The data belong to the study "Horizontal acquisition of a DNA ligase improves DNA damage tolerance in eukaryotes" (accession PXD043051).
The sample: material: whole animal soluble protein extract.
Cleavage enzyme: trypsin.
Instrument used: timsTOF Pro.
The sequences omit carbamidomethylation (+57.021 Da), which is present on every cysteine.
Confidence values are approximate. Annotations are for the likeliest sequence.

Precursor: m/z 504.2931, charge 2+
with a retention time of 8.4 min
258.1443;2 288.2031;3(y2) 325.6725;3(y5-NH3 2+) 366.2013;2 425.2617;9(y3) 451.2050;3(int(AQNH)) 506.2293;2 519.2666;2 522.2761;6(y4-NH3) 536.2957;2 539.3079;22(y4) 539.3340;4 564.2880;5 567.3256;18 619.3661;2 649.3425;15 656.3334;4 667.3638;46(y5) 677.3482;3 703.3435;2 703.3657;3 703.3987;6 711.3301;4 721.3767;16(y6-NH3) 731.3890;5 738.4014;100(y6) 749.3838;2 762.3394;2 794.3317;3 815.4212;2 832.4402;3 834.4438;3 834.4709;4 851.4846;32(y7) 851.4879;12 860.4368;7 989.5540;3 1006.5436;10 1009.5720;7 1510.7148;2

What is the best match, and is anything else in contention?
GVIAQNHIR - secure

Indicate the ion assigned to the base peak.
m/z 738.4014: y6, the last 6 residues (AQNHIR), charge 1+.

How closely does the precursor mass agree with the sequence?
Compared with the calculated m/z (504.2909), the error amounts to +4.4 ppm.

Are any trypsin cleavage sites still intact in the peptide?
Count: 0.